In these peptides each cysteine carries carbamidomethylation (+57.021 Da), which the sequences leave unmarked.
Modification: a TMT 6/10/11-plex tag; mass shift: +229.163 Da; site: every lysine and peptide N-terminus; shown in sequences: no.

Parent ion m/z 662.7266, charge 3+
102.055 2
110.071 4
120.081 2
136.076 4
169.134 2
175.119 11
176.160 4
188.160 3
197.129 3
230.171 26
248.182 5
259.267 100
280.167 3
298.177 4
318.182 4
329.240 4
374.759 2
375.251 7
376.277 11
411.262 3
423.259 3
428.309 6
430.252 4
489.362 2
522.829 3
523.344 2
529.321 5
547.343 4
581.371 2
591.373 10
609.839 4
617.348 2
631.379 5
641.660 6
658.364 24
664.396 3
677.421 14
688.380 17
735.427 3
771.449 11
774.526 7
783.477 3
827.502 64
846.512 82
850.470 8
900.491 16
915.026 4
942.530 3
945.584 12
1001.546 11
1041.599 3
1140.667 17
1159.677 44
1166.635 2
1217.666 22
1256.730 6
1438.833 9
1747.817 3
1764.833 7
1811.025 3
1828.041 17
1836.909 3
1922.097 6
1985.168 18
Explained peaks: 175.119 (y1 +R) | 631.379 (y5) | 827.502 (y7 +PV) | 942.530 (y8 +D) | 1041.599 (y9 +V) | 1140.667 (y10 +V) | 846.512 (b4) | 945.584 (b5 +V) | 522.829 (b6^2 +V) | 1159.677 (b7 +D) | 1256.730 (b8 +P) | 1438.833 (b10-H2O) | 280.167 (internal-PVT-H2O) | 298.177 (internal-PVT) | 411.262 (internal-PVTL) | 102.055 (imm E) | 230.171 (whole tag)
Sequence: SKGN(deam)VVDPVTLIER
Confidence in the match: 95%
Elemental formula: C82[13C]8H154N20[15N]2O27 | Mass error: +0.8 ppm | Matched intensity: 42% | Bond coverage: 7 of 13 | Protein match: Methionine--tRNA ligase (metG, P37465) | Taxon: Bacillus subtilis

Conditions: Sampled organism(s): Bacillus subtilis PY79. Conditions of this sample: strain: PY79; material: mature spores; extract: high pH reversed-phase peptide fraction; fraction: 4. The enzyme used for digestion was trypsin. What were the spectra measured on? Orbitrap Fusion.